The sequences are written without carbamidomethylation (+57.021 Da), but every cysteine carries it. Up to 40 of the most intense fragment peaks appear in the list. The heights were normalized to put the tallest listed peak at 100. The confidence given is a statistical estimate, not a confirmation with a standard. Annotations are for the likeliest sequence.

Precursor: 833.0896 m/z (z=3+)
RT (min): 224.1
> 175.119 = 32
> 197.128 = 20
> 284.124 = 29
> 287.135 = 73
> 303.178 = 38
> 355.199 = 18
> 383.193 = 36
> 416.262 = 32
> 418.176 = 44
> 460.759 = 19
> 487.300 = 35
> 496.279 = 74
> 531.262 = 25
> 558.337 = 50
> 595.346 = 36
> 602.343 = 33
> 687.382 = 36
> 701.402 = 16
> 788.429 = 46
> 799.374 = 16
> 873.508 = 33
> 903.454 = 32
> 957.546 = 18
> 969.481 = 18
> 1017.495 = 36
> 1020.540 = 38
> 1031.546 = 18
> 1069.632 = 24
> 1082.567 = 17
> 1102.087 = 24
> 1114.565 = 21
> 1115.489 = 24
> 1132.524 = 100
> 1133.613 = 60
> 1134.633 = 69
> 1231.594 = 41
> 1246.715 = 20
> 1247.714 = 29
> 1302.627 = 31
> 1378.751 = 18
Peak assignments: 175.119 [y_1] | 197.128 [internal-PV] | 284.124 [b_3] | 303.178 [y_2] | 355.199 [a_4] | 383.193 [b_4] | 416.262 [y_3] | 487.300 [y_4] | 496.279 [b_5] | 558.337 [y_5] | 595.346 [b_6] | 687.382 [y_6] | 788.429 [y_7] | 903.454 [y_8] | 1017.495 [y_9] | 1115.489 [y_10-NH3] | 1132.524 [y_10] | 1231.594 [y_11] | 1302.627 [y_12]
Shortlist:
- DAPVLVLDEATAAVDNDTEAAIQR, 0.99
Mods: none
Error: +5.0 ppm
Explained intensity: 54%
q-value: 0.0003
Residues whose order the peaks leave open: D1-P3, L7-A12

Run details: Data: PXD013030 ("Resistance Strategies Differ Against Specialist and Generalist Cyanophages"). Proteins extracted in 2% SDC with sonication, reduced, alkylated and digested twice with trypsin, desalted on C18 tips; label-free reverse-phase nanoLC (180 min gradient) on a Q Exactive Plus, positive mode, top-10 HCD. Sample conditions: organism: Synechococcus; treatment: cyanophage infection. Proteins were digested with trypsin. Fragmented by HCD.